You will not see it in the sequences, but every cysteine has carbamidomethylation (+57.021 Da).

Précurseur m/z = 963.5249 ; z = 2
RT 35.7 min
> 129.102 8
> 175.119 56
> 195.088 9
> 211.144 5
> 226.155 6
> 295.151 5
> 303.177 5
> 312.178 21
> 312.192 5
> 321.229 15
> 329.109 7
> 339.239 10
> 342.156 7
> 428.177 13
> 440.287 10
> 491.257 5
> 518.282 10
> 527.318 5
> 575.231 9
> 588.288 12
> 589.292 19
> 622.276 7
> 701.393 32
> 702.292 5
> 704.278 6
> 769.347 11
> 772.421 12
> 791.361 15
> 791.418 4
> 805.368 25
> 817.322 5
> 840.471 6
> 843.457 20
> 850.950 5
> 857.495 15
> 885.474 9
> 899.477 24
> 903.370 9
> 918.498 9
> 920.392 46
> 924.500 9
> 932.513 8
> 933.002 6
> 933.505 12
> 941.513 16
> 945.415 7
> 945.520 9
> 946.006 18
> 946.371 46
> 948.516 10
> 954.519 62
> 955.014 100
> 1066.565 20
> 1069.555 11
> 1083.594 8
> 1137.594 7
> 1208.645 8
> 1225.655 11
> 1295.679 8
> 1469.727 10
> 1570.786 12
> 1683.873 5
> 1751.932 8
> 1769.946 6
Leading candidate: KPLTSSSAAPQ[Deamidated]RPISTQR
P(correct): 0.99
Other candidates: none
Modifications: deamidation on Q11 | Formula: C81H140N26O28 | Protein: Microtubule-associated protein RP/EB family member 1 (MAPRE1, Q15691) | Position in protein: 151-168 | Measured neutral mass: 1925.035 Da
Explained peaks:
m/z 175.119: y1
m/z 211.144: int(PL)
m/z 226.155: b2
m/z 303.177: y2
m/z 312.192: int(PLT)
m/z 321.229: b3-H2O
m/z 339.239: b3
m/z 440.287: b4
m/z 491.257: y4
m/z 527.318: b5
m/z 772.421: b8
m/z 840.471: y7-NH3
m/z 843.457: b9
m/z 850.950: y16²⁺
m/z 857.495: y7
m/z 899.477: y17²⁺
m/z 954.519: parent-H2O²⁺
m/z 955.014: parent-NH3²⁺
m/z 1066.565: y9-NH3
m/z 1069.555: b11
m/z 1083.594: y9
m/z 1137.594: y10-NH3
m/z 1225.655: b12
m/z 1295.679: y12-NH3
m/z 1469.727: y14-NH3
m/z 1570.786: y15-NH3
m/z 1683.873: y16-NH3
m/z 1751.932: b17

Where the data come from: Organism of origin: Homo sapiens. Conditions of this sample: clinical group: histologically normal; time: fetal; material: brain; extract: basic reversed-phase peptide fractionation; method: basic reversed-phase fractionation, LTQ Orbitrap Elite; fraction: 19. Cleavage enzyme: trypsin. How were the ions fragmented? By HCD.